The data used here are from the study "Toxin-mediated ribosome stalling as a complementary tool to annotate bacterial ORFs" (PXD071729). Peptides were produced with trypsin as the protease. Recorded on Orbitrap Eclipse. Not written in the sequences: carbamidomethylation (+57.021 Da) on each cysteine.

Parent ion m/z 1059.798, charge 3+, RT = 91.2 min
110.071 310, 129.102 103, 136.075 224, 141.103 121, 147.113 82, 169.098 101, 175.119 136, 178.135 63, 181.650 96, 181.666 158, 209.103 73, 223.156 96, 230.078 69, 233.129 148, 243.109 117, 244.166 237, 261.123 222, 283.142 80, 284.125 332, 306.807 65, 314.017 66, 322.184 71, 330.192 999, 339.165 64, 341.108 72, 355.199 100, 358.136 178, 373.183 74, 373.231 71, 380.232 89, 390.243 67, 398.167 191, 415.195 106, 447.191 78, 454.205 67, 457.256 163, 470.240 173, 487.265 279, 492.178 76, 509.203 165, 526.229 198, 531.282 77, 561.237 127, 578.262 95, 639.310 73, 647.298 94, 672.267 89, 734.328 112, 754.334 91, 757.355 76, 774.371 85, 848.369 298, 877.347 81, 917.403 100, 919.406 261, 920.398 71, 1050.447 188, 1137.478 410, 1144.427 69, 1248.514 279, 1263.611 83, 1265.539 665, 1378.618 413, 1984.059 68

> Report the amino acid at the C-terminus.
R (arginine).

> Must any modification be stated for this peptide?
No, none.

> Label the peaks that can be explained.
| m/z | ion |
|---|---|
| 110.071 | imm(H) |
| 136.075 | imm(Y) |
| 141.103 | int. PA-CO |
| 169.098 | int. PA |
| 175.119 | y1 |
| 209.103 | int. AH |
| 230.078 | int. DN |
| 233.129 | a2 |
| 243.109 | int. NQ |
| 261.123 | b2 |
| 284.125 | int. PAD |
| 358.136 | int. DNQ |
| 373.183 | y3-NH3 |
| 398.167 | int. PADN |
| 447.191 | b4 |
| 470.240 | y4-NH3 |
| 487.265 | y4 |
| 526.229 | int. PADNQ |
| 561.237 | b5 |
| 639.310 | int. PADNQI |
| 647.298 | y5 |
| 672.267 | b6-NH3 |
| 734.328 | y6 |
| 848.369 | y7 |
| 917.403 | b8 |
| 919.406 | y8 |
| 1050.447 | y9 |
| 1137.478 | y10 |
| 1248.514 | y11-NH3 |
| 1265.539 | y11 |
| 1378.618 | y12 |

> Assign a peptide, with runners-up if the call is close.
* YPADNQIDVGANDMSAHIQSMANSCPNTR, almost certain

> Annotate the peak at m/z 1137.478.
Ion: y10. m/z: 1137.478. Corresponds to the last 10 residues (SMANSCPNTR), charge 1+.

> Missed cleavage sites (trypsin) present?
No missed sites.

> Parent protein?
Probable carboxylesterase Culp2 (cut2, P9WP41), residues 88 to 116.